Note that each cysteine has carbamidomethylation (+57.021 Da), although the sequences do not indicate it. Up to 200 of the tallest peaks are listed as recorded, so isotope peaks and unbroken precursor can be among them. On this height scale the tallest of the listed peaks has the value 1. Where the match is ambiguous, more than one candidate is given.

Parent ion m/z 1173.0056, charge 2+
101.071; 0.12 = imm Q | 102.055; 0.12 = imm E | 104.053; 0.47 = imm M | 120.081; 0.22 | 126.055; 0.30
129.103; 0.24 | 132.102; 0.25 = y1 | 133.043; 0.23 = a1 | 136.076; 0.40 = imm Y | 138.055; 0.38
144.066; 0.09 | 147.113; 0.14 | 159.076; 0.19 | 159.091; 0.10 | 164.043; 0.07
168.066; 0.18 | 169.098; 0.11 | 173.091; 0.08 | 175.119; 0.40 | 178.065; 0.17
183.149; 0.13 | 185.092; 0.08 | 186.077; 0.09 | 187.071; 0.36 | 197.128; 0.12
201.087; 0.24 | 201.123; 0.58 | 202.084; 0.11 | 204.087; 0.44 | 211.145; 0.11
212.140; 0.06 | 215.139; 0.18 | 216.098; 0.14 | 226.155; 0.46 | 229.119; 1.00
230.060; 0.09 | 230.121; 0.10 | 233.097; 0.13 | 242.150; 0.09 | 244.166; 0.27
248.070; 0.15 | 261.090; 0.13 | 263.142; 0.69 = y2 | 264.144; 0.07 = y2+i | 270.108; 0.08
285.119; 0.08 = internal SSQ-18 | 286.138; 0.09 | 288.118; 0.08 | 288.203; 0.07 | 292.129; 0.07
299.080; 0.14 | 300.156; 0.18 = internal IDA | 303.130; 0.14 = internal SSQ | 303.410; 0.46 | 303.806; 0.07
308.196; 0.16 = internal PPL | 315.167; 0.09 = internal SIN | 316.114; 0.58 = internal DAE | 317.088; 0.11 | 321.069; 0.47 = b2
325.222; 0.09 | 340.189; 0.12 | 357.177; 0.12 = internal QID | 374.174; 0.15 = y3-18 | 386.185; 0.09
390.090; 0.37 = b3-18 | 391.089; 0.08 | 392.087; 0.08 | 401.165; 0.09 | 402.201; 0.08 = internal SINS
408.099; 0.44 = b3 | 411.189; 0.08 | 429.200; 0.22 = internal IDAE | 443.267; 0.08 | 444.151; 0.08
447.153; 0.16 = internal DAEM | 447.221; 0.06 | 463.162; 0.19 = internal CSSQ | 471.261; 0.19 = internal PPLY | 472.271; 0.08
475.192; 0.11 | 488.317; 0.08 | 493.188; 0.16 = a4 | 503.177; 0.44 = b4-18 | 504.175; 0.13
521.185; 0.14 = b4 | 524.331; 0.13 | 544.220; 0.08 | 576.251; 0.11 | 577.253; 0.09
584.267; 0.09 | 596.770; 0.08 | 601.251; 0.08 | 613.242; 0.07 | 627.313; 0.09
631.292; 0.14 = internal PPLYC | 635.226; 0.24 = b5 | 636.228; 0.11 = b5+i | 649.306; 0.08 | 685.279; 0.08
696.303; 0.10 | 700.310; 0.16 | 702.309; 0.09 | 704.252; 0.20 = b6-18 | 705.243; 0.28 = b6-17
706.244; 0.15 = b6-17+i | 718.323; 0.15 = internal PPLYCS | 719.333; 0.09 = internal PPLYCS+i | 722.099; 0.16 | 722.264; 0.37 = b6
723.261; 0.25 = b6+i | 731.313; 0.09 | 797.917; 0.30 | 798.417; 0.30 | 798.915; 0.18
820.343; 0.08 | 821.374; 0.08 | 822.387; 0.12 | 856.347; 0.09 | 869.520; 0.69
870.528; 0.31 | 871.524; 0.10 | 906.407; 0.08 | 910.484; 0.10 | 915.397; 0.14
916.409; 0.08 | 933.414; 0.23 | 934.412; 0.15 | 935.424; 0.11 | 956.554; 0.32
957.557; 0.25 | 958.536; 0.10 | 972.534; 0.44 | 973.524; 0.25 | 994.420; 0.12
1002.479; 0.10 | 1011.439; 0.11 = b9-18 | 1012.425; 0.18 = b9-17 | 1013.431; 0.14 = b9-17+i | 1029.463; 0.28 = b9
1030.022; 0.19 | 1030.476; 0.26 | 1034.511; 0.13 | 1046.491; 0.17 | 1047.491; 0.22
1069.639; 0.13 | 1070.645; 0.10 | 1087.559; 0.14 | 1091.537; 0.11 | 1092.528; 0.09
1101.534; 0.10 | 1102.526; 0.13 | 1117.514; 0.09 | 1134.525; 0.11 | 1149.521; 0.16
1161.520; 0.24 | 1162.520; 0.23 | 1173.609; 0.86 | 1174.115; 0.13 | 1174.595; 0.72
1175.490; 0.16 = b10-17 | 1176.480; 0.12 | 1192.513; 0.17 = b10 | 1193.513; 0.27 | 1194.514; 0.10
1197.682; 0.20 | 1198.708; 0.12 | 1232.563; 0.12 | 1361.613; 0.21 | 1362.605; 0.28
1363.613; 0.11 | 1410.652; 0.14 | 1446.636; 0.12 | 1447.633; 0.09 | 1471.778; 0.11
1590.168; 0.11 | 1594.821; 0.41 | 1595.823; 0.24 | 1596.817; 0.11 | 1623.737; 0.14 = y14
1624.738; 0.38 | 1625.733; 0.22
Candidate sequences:
1. CCSINSPPLYCSSQIDAEMI: 90%
Modifications: only the fixed ones
Molecular formula: C96H153N25O35S4
Monoisotopic mass: 2343.9844 Da
Intensity explained: 29%
Bonds covered: 9 of 19
Taxon: Mus musculus
Neutral mass: 2343.997 Da
Specificity: one end was not made by the enzyme

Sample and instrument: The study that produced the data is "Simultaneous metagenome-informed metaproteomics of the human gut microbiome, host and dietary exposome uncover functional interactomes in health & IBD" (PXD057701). The study covers Homo sapiens and Mus musculus. Digestion protease: trypsin. Note that fragmentation was by HCD.